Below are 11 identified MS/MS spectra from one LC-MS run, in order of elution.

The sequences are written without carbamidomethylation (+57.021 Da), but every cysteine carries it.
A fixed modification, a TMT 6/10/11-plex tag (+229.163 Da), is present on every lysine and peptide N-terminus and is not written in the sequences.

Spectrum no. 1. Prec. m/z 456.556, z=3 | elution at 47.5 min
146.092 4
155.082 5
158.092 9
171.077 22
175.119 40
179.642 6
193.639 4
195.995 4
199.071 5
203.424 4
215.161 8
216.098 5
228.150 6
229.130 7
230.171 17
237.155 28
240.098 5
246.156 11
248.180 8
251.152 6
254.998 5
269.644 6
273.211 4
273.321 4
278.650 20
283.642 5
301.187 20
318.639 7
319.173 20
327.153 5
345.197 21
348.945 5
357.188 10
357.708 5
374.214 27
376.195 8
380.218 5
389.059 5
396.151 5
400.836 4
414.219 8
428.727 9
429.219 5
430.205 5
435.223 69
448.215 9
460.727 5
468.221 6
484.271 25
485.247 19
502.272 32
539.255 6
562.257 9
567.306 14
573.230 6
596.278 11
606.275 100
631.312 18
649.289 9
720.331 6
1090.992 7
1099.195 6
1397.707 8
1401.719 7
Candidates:
1) RDM(+15.99)ASNEGSR | 0.99
Identified fragments: 158.092 y1-NH3, 175.119 y1, 193.639 b1²⁺, 216.098 y4-NH3²⁺, 230.171 whole tag, 251.152 b2²⁺, 319.173 y3, 430.205 y4-H2O, 435.223 prec-CH4SO³⁺, 448.215 y4, 460.727 b6²⁺, 484.271 b2-NH3, 562.257 y5, 631.312 b3-NH3, 649.289 y6, 720.331 y7

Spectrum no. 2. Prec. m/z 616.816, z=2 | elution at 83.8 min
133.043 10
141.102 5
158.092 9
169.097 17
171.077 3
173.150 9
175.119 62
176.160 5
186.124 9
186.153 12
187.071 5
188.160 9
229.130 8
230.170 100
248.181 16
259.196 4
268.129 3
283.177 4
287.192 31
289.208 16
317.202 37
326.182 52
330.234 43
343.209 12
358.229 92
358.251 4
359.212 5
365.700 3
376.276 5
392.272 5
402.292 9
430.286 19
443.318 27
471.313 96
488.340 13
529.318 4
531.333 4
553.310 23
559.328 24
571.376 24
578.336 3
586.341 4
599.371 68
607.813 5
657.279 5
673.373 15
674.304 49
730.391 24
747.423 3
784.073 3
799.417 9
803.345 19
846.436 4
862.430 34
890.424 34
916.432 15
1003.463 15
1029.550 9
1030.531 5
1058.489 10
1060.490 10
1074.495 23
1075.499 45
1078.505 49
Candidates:
1) SLEGGGCPAR | 0.99
Identified fragments: 133.043 immonium C(cam), 158.092 y1-NH3, 175.119 y1, 229.130 y2-NH3, 230.170 whole tag, 289.208 a1, 317.202 b1, 326.182 y3-NH3, 343.209 y3, 402.292 a2, 430.286 b2, 531.333 a3, 559.328 b3, 607.813 prec-H2O²⁺, 657.279 y7-NH3, 673.373 b5, 674.304 y7, 730.391 b6, 803.345 y8, 862.430 a7, 890.424 b7, 916.432 y9

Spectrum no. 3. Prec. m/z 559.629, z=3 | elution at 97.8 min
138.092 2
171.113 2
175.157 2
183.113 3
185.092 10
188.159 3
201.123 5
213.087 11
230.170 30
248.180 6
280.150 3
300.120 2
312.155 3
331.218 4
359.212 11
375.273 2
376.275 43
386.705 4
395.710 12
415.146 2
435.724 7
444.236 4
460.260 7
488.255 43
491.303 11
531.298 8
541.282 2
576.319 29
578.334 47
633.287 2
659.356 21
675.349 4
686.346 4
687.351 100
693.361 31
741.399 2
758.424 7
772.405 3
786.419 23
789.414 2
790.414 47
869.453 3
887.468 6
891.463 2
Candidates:
1) EEAQVTPDSDK | 0.99
Identified fragments: 183.113 int(VT-H2O), 185.092 int(PD-CO), 201.123 int(VT), 213.087 int(PD), 230.170 whole tag, 300.120 int(PDS), 331.218 a1, 359.212 b1, 376.275 y1, 386.705 y5-H2O²⁺, 395.710 y5²⁺, 415.146 int(PDSD), 460.260 a2, 488.255 b2, 491.303 y2, 531.298 a3, 541.282 b3-H2O, 578.334 y3, 659.356 a4, 675.349 y4-H2O, 687.351 b4, 693.361 y4, 758.424 a5, 772.405 y5-H2O, 786.419 b5, 790.414 y5, 869.453 b6-H2O, 887.468 b6, 891.463 y6

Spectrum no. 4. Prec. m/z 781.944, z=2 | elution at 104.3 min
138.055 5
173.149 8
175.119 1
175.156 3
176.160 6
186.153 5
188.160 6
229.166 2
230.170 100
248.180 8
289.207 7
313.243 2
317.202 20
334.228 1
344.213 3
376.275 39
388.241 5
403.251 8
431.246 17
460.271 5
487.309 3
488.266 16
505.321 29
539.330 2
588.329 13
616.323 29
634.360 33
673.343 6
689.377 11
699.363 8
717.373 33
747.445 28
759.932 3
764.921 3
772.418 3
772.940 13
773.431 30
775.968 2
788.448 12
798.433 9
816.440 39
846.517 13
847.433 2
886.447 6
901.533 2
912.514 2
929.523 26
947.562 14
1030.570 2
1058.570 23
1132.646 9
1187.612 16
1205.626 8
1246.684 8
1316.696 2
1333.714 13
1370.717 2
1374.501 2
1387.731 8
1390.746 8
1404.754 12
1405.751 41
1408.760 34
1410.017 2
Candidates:
1) SNGQTVIEEK | 0.99
Identified fragments: 230.170 whole tag, 289.207 a1, 317.202 b1, 376.275 y1, 403.251 a2, 431.246 b2, 460.271 a3, 487.309 y2-H2O, 488.266 b3, 505.321 y2, 588.329 a4, 616.323 b4, 634.360 y3, 689.377 a5, 699.363 b5-H2O, 717.373 b5, 747.445 y4, 772.940 prec-H2O²⁺, 773.431 prec-NH3²⁺, 788.448 a6, 798.433 b6-H2O, 816.440 b6, 846.517 y5, 901.533 a7, 929.523 b7, 947.562 y6, 1030.570 a8, 1058.570 b8, 1132.646 y8, 1187.612 b9, 1246.684 y9

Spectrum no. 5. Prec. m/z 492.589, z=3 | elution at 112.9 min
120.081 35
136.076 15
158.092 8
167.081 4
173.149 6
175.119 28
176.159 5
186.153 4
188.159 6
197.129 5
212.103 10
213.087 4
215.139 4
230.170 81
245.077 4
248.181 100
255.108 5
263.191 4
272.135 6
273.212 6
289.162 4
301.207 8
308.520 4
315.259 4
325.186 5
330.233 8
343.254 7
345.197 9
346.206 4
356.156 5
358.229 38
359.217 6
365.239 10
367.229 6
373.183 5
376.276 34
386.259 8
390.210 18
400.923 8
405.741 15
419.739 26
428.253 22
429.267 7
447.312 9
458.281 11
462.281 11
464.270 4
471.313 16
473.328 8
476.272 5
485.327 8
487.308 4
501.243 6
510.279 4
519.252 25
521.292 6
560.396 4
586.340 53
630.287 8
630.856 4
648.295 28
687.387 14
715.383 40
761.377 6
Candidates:
1) QIDELEETNR | 0.99
Identified fragments: 158.092 y1-NH3, 175.119 y1, 230.170 whole tag, 272.135 y2-NH3, 289.162 y2, 330.233 a1, 358.229 b1, 373.183 y3-NH3, 390.210 y3, 471.313 b2, 501.243 y4-H2O, 519.252 y4, 586.340 b3, 630.287 y5-H2O, 648.295 y5, 687.387 a4, 715.383 b4, 761.377 y6

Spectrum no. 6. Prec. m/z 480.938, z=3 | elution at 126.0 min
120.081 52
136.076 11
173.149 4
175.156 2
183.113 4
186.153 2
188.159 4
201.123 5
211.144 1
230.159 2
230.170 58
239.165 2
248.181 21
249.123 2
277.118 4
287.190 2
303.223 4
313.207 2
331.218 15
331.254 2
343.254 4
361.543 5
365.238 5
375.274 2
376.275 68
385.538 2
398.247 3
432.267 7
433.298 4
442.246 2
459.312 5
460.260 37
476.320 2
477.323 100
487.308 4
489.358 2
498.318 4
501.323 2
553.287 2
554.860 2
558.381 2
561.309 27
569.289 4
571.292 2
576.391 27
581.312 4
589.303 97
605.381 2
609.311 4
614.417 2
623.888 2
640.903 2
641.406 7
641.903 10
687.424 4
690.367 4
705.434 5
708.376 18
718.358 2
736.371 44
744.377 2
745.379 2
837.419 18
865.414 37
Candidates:
1) TEEFEVTK | 0.99
Identified fragments: 120.081 immonium F, 183.113 int(VT-H2O), 201.123 int(VT), 230.159 y2-H2O²⁺, 230.170 whole tag, 239.165 y2²⁺, 249.123 int(EF-CO), 277.118 int(EF), 303.223 a1, 331.218 b1, 376.275 y1, 432.267 a2, 442.246 b2-H2O, 459.312 y2-H2O, 460.260 b2, 477.323 y2, 558.381 y3-H2O, 561.309 a3, 571.292 b3-H2O, 576.391 y3, 589.303 b3, 687.424 y4-H2O, 705.434 y4, 708.376 a4, 718.358 b4-H2O, 736.371 b4, 837.419 a5, 865.414 b5

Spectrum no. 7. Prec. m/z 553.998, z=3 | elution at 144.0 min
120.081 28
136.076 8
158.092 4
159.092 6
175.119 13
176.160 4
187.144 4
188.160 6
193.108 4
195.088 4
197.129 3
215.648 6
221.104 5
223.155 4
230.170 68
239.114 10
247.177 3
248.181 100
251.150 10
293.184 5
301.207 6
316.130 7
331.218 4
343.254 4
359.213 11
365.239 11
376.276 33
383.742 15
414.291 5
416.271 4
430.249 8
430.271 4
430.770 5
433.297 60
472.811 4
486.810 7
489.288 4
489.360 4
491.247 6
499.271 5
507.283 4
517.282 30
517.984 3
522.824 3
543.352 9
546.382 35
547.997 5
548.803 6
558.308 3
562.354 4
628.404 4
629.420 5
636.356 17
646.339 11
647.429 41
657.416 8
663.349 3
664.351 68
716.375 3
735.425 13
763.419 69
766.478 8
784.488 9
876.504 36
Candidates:
1) EASFVLHTIGK | 0.99
Identified fragments: 120.081 immonium F, 221.104 int(HT-H2O), 223.155 int(LH-CO), 230.170 whole tag, 239.114 int(HT), 251.150 int(LH), 331.218 a1, 359.213 b1, 376.276 y1, 383.742 y5-H2O²⁺, 416.271 y2-NH3, 430.249 b2, 433.297 y2, 489.288 a3, 499.271 b3-H2O, 507.283 b7²⁺, 517.282 b3, 546.382 y3, 547.997 prec-H2O³⁺, 548.803 b8-H2O²⁺, 629.420 y4-H2O, 636.356 a4, 646.339 b4-H2O, 647.429 y4, 664.351 b4, 735.425 a5, 763.419 b5, 766.478 y5-H2O, 784.488 y5, 876.504 b6

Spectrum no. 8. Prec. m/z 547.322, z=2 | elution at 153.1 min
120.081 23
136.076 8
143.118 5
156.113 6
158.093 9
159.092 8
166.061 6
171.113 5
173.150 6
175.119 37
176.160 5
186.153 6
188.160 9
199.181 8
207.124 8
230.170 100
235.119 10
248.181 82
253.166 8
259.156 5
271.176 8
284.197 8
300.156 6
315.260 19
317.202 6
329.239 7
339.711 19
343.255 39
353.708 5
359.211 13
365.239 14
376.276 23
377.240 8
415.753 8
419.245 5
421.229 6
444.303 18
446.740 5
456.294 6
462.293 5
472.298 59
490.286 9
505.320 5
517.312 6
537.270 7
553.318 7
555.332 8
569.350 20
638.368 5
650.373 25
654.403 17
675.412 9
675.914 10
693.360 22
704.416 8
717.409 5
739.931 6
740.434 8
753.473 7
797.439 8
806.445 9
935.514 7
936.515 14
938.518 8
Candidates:
1) FCVGLLR | 0.95
Identified fragments: 120.081 immonium F, 158.093 y1-NH3, 175.119 y1, 230.170 whole tag, 271.176 y2-NH3, 359.211 y6²⁺, 377.240 b1, 537.270 b2, 693.360 b4, 717.409 y6, 806.445 b5

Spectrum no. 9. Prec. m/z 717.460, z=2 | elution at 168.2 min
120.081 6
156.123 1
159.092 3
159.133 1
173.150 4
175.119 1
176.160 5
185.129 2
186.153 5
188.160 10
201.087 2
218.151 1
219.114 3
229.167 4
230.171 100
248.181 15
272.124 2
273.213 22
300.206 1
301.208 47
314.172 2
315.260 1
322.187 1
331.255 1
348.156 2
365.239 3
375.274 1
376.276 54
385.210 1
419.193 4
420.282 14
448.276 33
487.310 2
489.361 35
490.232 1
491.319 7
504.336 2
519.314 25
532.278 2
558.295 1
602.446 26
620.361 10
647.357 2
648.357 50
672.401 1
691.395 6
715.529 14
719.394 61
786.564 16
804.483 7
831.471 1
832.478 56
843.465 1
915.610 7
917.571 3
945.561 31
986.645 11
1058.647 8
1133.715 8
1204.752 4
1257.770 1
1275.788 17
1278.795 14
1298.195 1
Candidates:
1) AFAEALLLK | 0.99
Identified fragments: 120.081 immonium F, 185.129 int(AL), 201.087 int(AE), 219.114 int(FA), 230.171 whole tag, 272.124 int(AEA), 273.213 a1, 301.208 b1, 314.172 int(EAL), 348.156 int(FAE), 376.276 y1, 385.210 int(AEAL), 419.193 int(FAEA), 420.282 a2, 448.276 b2, 489.361 y2, 491.319 a3, 519.314 b3, 602.446 y3, 620.361 a4, 648.357 b4, 691.395 a5, 715.529 y4, 719.394 b5, 786.564 y5, 804.483 a6, 832.478 b6, 915.610 y6, 917.571 a7, 945.561 b7, 986.645 y7, 1058.647 b8, 1133.715 y8

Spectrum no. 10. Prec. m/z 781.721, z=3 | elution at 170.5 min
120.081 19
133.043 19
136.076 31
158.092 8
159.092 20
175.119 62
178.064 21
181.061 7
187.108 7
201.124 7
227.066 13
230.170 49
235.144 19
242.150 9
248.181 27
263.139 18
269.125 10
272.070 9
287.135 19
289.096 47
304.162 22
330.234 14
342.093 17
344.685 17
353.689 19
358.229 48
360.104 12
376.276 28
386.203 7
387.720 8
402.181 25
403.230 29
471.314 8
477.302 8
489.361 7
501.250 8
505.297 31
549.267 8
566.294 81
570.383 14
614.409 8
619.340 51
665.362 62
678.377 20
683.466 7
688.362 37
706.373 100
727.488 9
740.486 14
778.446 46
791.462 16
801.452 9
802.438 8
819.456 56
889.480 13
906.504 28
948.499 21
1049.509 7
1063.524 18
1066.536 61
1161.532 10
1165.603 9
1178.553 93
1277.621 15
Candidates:
1) QFNSIEDDVCQLVYVER | 0.99
Identified fragments: 120.081 immonium F, 133.043 immonium C(cam), 136.076 immonium Y, 158.092 y1-NH3, 175.119 y1, 201.124 int(SI), 230.170 whole tag, 235.144 int(VY-CO), 242.150 int(QL), 263.139 int(VY), 287.135 y2-NH3, 289.096 int(CQ), 304.162 y2, 330.234 a1, 342.093 int(EDD-H2O), 358.229 b1, 360.104 int(EDD), 386.203 y3-NH3, 402.181 int(CQL), 403.230 y3, 477.302 a2, 501.250 int(VCQL), 505.297 b2, 549.267 y4-NH3, 566.294 y4, 619.340 b3, 665.362 y5, 678.377 a4, 688.362 b4-H2O, 706.373 b4, 778.446 y6, 791.462 a5, 801.452 b5-H2O, 819.456 b5, 889.480 y7-NH3, 906.504 y7, 948.499 b6, 1049.509 y8-NH3, 1063.524 b7, 1066.536 y8, 1161.532 b8-NH3, 1165.603 y9, 1178.553 b8, 1277.621 b9

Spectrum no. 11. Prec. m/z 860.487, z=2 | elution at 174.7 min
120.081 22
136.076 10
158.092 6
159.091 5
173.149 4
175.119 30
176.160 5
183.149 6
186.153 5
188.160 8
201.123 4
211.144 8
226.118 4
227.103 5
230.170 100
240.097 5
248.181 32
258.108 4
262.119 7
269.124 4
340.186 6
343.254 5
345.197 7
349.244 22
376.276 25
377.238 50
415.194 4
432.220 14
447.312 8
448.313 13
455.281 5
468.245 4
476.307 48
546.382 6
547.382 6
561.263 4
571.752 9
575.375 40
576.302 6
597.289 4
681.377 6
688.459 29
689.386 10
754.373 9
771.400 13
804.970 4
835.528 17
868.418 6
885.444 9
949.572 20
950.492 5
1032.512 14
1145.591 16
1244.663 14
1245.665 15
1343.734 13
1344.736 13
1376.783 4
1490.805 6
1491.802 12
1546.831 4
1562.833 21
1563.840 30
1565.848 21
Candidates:
1) FVVLFNPLEQER | 0.99
Identified fragments: 120.081 immonium F, 158.092 y1-NH3, 175.119 y1, 183.149 int(PL-CO), 211.144 int(PL), 230.170 whole tag, 240.097 int(EQ-H2O), 258.108 int(EQ), 262.119 int(FN), 340.186 int(PLE), 349.244 a1, 377.238 b1, 415.194 y3-NH3, 432.220 y3, 448.313 a2, 468.245 int(PLEQ), 476.307 b2, 547.382 a3, 561.263 y4, 575.375 b3, 597.289 int(PLEQE), 688.459 b4, 754.373 y6-NH3, 771.400 y6, 835.528 b5, 868.418 y7-NH3, 885.444 y7, 949.572 b6, 1032.512 y8, 1145.591 y9, 1244.663 y10, 1245.665 y10 13C, 1343.734 y11, 1344.736 y11 13C

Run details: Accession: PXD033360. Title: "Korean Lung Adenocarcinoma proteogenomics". Origin (species): Homo sapiens. Proteogenomic study of lung adenocarcinoma in never-smokers lacking EGFR and ALK alterations, integrating genome, transcriptome and TMT-based proteome and phosphoproteome of tumors and adjacent normal tissue. Tumors were classified into proliferation, immune, angiogenesis and metabolism subgroups with distinct outcomes. Each run is one high-pH fraction of a TMT 10-plex set mixing several patients' samples. Recorded for this sample: material: lung tissue; clinical group: never-smoker lung adenocarcinoma without EGFR or ALK alteration; extract: tryptic peptides, high-pH reversed-phase fraction, global proteome; fraction: 1. Enzymatic digestion was performed using trypsin. The measurements used Q Exactive as the mass spectrometer and HCD for fragmentation.